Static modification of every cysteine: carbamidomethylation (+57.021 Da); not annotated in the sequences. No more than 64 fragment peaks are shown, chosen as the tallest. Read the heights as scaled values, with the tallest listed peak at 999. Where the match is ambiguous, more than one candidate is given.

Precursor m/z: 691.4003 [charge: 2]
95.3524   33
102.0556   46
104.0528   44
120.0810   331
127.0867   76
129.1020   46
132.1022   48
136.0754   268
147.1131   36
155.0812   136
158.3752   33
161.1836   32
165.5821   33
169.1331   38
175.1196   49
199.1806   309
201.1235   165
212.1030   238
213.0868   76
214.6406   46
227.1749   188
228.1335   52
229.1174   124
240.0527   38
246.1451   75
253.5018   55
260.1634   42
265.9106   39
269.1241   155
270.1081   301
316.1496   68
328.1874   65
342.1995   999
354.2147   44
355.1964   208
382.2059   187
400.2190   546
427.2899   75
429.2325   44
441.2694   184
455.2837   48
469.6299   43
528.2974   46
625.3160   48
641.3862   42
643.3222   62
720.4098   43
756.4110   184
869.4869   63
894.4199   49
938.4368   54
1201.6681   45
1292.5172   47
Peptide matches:
1. ILDIVSDLIGPNI - very strong, 99%
Theoretical neutral mass: 1380.7864 Da | Error: -0.3 ppm | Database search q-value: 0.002 | Protein: Phytanoyl-CoA dioxygenase (NEMVEDRAFT_v1g238707, A7RJA0) | Residues: 138-150 | Taxon: Nematostella vectensis | Precursor neutral mass: 1380.786 Da
Peak annotations: 342.1995: b3, 400.2190: y4, 199.1806: a2, 212.1030: int PN, 227.1749: b2, 382.2059: y4-H2O, 441.2694: int LDIV, 756.4110: b7, 269.1241: int GPN, 155.0812: int GP, 229.1174: y2-NH3, 127.0867: int GP-CO, 427.2899: a4, 246.1451: y2, 316.1496: int SDL, 328.1874: int DIV, 869.4869: b8, 228.1335: y2-H2O, 132.1022: y1, 455.2837: b4, 429.2325: int SDLI, 641.3862: b6

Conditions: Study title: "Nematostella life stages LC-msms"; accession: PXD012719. The sample derives from Nematostella vectensis. The peptides come from proteins digested with trypsin. Instrument used: Q Exactive. These are deconvoluted peaks, so an ion of higher charge, the precursor included, can appear at its 1+ m/z.